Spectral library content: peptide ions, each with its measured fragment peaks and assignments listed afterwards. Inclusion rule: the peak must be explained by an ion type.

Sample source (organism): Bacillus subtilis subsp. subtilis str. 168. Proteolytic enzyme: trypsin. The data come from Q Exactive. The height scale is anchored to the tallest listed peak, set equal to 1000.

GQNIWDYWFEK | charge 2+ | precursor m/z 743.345
120.081 : 57 [imm(F)]
129.102 : 108 [y1-H2O]
130.086 : 79 [y1-NH3]
136.076 : 51 [imm(Y)]
147.113 : 176 [y1]
159.092 : 245 [imm(W)]
169.061 : 413 [b2-NH3]
186.087 : 1000 [b2]
200.140 : 393 [int(NI-CO)]
228.135 : 96 [int(NI)]
258.145 : 163 [y2-H2O]
272.136 : 42 [a3]
276.156 : 123 [y2]
283.104 : 281 [b3-NH3]
300.130 : 606 [b3]
302.114 : 98 [int(WD)]
334.154 : 42 [int(WF)]
385.220 : 125 [a4]
413.215 : 93 [b4]
423.225 : 367 [y3]
465.177 : 235 [int(WDY)]
609.304 : 223 [y4]
651.255 : 51 [int(WDYW)]
772.367 : 240 [y5]
887.396 : 265 [y6]
1073.474 : 599 [y7]
1186.563 : 89 [y8]
1300.601 : 135 [y9]
Est. probability: 99%

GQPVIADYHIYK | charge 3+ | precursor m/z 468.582
110.072 : 129 [imm(H)]
129.102 : 1000 [y1-H2O]
136.076 : 292 [imm(Y)]
158.093 : 46 [a2]
169.061 : 490 [b2-NH3]
186.088 : 462 [b2]
255.146 : 79 [a3]
292.166 : 93 [y2-H2O]
310.176 : 83 [y2]
310.214 : 53 [int(PVI)]
455.232 : 45 [y7(2+)]
487.195 : 64 [int(ADYH)]
560.316 : 46 [y4]
723.384 : 180 [y5]
838.411 : 91 [y6]
909.449 : 275 [y7]
1022.532 : 445 [y8]
1121.601 : 58 [y9]
1218.652 : 199 [y10]
Est. probability: 99%

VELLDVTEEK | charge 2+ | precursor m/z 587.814
201.125 : 874 [a2]
229.120 : 1000 [b2]
258.147 : 156 [y2-H2O]
276.159 : 81 [y2]
342.203 : 242 [b3]
720.341 : 365 [y6]
833.434 : 324 [y7]
946.514 : 424 [y8]
1075.567 : 88 [y9]
Est. probability: 99%